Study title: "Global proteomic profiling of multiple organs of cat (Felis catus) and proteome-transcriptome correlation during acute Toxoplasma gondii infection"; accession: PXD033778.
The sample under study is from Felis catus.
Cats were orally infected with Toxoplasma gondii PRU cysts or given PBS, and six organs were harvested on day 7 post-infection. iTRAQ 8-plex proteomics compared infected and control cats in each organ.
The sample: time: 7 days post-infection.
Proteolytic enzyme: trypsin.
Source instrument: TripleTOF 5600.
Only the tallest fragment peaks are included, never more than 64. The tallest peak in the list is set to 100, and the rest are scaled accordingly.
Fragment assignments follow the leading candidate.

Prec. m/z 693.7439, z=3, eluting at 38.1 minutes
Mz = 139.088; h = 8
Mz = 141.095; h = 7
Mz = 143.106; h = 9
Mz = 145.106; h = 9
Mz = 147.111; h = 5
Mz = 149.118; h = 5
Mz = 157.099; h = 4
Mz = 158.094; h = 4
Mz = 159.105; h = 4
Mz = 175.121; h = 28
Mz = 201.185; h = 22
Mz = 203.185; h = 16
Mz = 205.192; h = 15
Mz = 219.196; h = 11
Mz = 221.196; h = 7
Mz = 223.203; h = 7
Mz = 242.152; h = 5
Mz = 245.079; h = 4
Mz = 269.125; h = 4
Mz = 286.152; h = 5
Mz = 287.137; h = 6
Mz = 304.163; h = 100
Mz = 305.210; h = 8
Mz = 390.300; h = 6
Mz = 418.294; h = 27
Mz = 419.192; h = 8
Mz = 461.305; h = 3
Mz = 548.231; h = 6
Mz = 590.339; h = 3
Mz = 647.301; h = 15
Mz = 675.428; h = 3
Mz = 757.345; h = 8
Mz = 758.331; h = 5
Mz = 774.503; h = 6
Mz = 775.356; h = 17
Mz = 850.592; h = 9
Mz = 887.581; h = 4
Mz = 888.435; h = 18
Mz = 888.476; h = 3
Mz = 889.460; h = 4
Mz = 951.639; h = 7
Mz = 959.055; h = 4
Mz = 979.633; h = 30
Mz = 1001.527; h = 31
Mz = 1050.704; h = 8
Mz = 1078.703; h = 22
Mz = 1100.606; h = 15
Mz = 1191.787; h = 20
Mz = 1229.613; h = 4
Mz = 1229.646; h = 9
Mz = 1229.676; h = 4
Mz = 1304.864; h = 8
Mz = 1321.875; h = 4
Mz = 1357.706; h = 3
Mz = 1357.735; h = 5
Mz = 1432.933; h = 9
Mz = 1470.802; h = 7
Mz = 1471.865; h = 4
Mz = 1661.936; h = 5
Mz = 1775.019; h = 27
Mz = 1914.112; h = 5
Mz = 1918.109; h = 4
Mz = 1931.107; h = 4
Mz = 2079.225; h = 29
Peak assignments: 175.121 is y1 +R; 304.163 is y2 +E; 419.192 is y3 +D; 548.231 is y4 +E; 647.301 is y5 +V; 775.356 is y6 +Q; 888.435 is y7 +L; 1001.527 is y8 +L; 1100.606 is y9 +V; 1229.646 is y10 +E; 1661.936 is y11 +K(itraq8); 418.294 is b1 +(itraq8)-L; 850.592 is b2 +K(itraq8); 979.633 is b3 +E; 1078.703 is b4 +V; 1191.787 is b5 +L; 1304.864 is b6 +L; 1432.933 is b7 +Q; 158.094 is y1-NH3; 286.152 is y2-H2O; 287.137 is y2-NH3; 757.345 is y6-H2O; 758.331 is y6-NH3; 390.300 is a1; 951.639 is a3; 2079.225 is prec; 242.152 is LQ internal; 774.503 is K(itraq8)EVL internal; 305.210 is intact tag
Top hit: (itraq8)-LK(itraq8)EVLLQVEDER
Confidence: firm, 99%
Chemical formula: C78[13C]14H159N23[15N]2O28 | Precursor error: -4.7 ppm | Matched intensity: 66% | Cleavages seen: 11 of 11 | Source protein: Myosin heavy chain 11 (MYH11, A0ABI7XLU1) | Position in protein: 1858-1869 | Protein's organism: Felis catus